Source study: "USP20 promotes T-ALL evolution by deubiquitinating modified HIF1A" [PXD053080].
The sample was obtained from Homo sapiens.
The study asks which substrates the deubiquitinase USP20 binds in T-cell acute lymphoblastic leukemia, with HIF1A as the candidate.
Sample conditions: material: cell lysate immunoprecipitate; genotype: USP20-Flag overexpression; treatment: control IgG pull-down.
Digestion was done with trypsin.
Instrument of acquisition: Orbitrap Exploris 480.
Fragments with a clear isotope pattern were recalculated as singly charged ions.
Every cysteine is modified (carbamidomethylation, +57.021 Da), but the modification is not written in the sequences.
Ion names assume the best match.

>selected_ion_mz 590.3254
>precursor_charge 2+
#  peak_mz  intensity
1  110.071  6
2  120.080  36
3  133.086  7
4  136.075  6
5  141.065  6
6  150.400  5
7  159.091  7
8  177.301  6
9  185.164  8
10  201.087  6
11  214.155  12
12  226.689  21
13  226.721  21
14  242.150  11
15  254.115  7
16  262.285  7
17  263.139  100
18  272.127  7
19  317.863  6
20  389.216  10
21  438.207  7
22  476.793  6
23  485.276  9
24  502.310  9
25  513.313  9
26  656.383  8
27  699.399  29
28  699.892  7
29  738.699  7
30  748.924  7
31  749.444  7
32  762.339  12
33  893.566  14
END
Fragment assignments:
* 263.14 = y2
* 120.08 = imm(F)
* 699.40 = b6-NH3
* 214.16 = a2
* 242.15 = b2
* 389.22 = b3
* 502.31 = b4
* 485.28 = b4-NH3
ID: QLFLITNSPF
Confidence: toss-up
Alternatives: nothing close